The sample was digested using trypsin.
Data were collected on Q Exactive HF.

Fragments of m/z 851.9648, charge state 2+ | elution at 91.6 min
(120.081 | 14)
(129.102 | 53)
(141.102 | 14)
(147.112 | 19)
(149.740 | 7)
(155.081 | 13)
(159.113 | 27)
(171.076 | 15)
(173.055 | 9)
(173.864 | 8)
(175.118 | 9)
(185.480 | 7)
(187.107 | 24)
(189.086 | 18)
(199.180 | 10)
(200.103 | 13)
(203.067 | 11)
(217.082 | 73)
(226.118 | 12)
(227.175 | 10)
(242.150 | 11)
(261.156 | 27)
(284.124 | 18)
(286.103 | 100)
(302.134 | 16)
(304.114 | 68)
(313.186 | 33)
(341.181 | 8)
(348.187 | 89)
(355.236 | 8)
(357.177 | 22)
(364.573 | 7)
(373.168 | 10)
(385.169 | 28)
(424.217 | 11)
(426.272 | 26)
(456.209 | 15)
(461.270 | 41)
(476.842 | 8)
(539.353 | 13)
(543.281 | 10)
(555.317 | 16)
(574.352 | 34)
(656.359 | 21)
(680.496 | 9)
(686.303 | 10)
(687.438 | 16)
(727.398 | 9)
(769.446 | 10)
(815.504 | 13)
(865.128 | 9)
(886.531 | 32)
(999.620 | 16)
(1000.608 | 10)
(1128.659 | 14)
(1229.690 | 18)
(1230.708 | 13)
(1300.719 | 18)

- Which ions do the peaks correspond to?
  129.102 = y1-H2O; 147.112 = y1; 159.113 = internal-SV-CO; 187.107 = internal-SV; 189.086 = a2; 199.180 = internal-LL-CO; 200.103 = internal-AQ; 203.067 = internal-DS; 217.082 = b2; 227.175 = internal-LL; 242.150 = internal-QL; 261.156 = y2; 284.124 = internal-DSV-H2O; 286.103 = b3-H2O; 302.134 = internal-DSV; 304.114 = b3; 313.186 = internal-IAQ; 348.187 = y3; 355.236 = internal-QLL; 373.168 = internal-DSVA; 385.169 = b4-H2O; 426.272 = internal-IAQL; 456.209 = b5-H2O; 461.270 = y4; 574.352 = y5; 686.303 = b7-H2O; 687.438 = y6; 815.504 = y7; 886.531 = y8; 999.620 = y9; 1128.659 = y10; 1229.690 = y11

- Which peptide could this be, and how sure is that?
  #1 TDSVATEIAQLLISNK (99%)

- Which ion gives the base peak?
  The ion at m/z 286.103 is b3-H2O, corresponding to the first 3 residues (TDS), charge 1+ after loss of water.